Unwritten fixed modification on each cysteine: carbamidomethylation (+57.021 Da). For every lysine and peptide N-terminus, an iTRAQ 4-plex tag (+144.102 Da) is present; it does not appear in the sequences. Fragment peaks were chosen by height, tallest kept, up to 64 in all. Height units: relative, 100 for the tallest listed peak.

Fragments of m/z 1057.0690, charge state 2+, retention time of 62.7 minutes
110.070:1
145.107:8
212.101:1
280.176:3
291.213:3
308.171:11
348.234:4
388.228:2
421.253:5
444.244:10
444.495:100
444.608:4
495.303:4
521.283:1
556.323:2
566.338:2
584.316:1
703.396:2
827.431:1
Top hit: YLYPNIDKDHAFGK, 0.99
Mass error: -6.4 ppm; Bond coverage: 8 of 13; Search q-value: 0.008; Species: Homo sapiens
Fragment assignments: 110.070 (imm(H)) | 145.107 (tag ion) | 280.176 (a1) | 291.213 (y1) | 308.171 (b1) | 348.234 (y2) | 421.253 (b2) | 495.303 (y3) | 556.323 (a3) | 566.338 (y4) | 584.316 (b3) | 703.396 (y5) | 827.431 (internal-PNIDKD)

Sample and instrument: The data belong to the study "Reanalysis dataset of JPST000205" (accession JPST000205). The origin of the sample is Homo sapiens. Recorded for this sample: strain: HCT116; material: cells; health: colorectal cancer; itraq mix: metastatic clone (116, 117) vs non-metastatic parent clone (114, 115). The protein sample was treated with trypsin for digestion. Instrument = LTQ Orbitrap Velos.